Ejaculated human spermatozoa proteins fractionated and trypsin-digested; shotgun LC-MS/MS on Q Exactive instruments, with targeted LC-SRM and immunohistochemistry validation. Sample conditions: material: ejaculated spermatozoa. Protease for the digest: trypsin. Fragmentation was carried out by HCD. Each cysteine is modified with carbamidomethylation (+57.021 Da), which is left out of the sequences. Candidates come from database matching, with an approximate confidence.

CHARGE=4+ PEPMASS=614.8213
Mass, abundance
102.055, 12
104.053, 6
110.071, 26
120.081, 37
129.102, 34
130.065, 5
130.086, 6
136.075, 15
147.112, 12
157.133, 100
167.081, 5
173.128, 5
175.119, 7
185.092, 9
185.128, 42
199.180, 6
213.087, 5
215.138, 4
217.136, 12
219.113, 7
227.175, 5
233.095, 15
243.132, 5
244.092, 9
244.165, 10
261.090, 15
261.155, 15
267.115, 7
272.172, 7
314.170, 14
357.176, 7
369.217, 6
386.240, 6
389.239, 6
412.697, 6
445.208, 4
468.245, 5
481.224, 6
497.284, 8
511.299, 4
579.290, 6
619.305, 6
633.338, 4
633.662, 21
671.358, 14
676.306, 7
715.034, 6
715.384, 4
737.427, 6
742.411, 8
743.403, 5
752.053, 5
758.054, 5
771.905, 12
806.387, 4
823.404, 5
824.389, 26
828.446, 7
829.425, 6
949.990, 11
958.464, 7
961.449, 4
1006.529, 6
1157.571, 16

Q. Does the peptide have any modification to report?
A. Yes, this peptide has deamidation on N18.

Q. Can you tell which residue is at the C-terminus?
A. Lysine (K).

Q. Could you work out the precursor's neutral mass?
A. That works out to 2455.256 Da: (m/z − 1.00728) × 4.

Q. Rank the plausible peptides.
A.
* AIEMLGGELGSKIPVHPN(deam)DHVNK (99%)

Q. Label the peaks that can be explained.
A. a2 at 157.133, b2 at 185.128, y1-H2O at 129.102, imm(H) at 110.071, y7 at 824.389, y18^3 at 633.662, y10 at 1157.571, internal-EM-CO at 233.095, internal-EM at 261.090, y2 at 261.155, b3 at 314.170, y19^3 at 671.358, imm(E) at 102.055, y14^2 at 771.905, y1 at 147.112, y18^2 at 949.990, internal-GGE at 244.092, internal-PN(deam)-CO at 185.092, y4 at 497.284, y15^2 at 828.446, internal-LGGE at 357.176, internal-LGSK at 386.240, y10^2 at 579.290, y8^2 at 481.224, y19^2 at 1006.529, y7^2 at 412.697, y20^3 at 715.034, imm(M) at 104.053, y1-NH3 at 130.086, internal-PN(deam) at 213.087, internal-IE at 243.132, y21^3 at 758.054, b4 at 445.208, internal-IE-CO at 215.138, y7-H2O at 806.387, y8 at 961.449